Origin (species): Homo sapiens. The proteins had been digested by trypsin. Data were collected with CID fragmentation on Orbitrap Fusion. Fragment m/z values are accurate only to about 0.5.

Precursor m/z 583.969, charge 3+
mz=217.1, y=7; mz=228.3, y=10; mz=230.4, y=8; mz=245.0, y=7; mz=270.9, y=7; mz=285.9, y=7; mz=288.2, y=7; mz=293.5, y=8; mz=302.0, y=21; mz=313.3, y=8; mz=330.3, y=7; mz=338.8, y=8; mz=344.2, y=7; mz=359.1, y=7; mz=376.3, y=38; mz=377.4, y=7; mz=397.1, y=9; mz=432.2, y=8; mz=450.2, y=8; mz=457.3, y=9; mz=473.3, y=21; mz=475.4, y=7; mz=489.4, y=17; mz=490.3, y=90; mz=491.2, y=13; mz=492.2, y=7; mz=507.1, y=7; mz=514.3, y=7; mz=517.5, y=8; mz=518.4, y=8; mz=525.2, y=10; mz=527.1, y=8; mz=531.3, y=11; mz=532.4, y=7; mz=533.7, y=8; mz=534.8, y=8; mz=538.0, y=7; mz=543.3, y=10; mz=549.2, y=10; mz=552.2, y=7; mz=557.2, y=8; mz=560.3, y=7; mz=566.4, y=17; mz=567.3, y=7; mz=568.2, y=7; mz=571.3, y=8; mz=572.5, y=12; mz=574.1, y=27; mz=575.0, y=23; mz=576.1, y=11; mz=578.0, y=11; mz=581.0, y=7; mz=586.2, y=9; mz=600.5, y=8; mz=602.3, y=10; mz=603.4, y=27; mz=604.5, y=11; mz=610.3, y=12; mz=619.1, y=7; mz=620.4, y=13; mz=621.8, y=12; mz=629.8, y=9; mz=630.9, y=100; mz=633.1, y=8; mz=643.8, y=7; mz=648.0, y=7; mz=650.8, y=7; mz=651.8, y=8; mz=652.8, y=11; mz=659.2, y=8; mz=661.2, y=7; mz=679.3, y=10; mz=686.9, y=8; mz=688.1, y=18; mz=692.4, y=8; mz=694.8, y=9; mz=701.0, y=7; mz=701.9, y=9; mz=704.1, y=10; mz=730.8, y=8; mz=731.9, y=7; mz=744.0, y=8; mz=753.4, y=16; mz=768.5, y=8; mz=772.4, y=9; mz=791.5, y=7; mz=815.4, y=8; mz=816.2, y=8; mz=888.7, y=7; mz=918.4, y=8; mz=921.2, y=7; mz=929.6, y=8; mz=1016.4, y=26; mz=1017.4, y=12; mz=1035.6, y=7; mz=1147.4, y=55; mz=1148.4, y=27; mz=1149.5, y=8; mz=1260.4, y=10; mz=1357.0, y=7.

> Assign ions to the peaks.
  376.3 y1
  377.4 y1 isotope
  489.4 y2
  518.4 y7(2+)
  578.0 parent-H2O(3+)
  602.3 b5 or y3
  630.9 b11(2+)
  688.1 b12(2+)
  888.7 y6
  1035.6 y7

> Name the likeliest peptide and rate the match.
[+42.0106]-M[+15.9949]EPSVIM[+15.9949]GNDIIK[+229.1629]
Confidence: 0.99

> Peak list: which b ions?
b11 and b12.

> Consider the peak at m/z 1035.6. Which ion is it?
The signal at m/z 1035.6 corresponds to y7, namely the last 7 residues (MGNDIIK), charge 1+.

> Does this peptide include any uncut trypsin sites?
None present.